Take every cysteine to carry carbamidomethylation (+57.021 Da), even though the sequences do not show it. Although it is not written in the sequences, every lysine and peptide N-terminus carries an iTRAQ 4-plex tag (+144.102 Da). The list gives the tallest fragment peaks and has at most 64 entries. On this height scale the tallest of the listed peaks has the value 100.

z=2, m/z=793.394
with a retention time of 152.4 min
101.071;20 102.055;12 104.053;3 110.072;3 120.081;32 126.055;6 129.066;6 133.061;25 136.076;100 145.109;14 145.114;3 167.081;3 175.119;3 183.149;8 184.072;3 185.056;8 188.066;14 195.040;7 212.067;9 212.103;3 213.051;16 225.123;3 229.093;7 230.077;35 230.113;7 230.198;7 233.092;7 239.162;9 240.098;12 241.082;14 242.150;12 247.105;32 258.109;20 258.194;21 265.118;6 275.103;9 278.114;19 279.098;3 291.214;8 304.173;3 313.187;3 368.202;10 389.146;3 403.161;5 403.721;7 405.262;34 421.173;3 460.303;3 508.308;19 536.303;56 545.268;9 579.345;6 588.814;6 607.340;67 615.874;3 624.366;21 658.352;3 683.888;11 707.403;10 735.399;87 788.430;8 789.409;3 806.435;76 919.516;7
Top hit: LFMAQALQEYNN (99%)
Modifications: only the fixed ones
Formula: C68[13C]3H108N17[15N]O21S
Bonds covered: 9 of 11
Precursor neutral mass: 1584.773 Da
Peak labels: Imm-Q at 101.07 | Imm-E at 102.06 | Imm-M at 104.05 | Imm-F at 120.08 | y_1 at 133.06 | Imm-Y at 136.08 | whole tag at 145.11 | y_2-H2O at 229.09 | y_2-NH3 at 230.08 | int. QE-CO at 230.11 | a_1 at 230.20 | int. QE-H2O at 240.10 | int. LQ at 242.15 | y_2 at 247.11 | int. QE at 258.11 | b_1 at 258.19 | int. YN at 278.11 | int. QAL at 313.19 | int. QEY-H2O at 403.16 | b_2 at 405.26 | int. QEY at 421.17 | a_3 at 508.31 | b_3 at 536.30 | a_4 at 579.35 | b_4 at 607.34 | a_5 at 707.40 | b_5 at 735.40 | b_6-H2O at 788.43 | b_6-NH3 at 789.41 | b_6 at 806.44 | b_7 at 919.52

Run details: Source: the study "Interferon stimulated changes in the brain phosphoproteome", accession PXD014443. The sample material stems from Mus musculus. Experimental condition: material: primary astrocytes; extract: singly phosphorylated peptides; fraction: 2. The peptides result from digestion with trypsin. MS instrument: Q Exactive.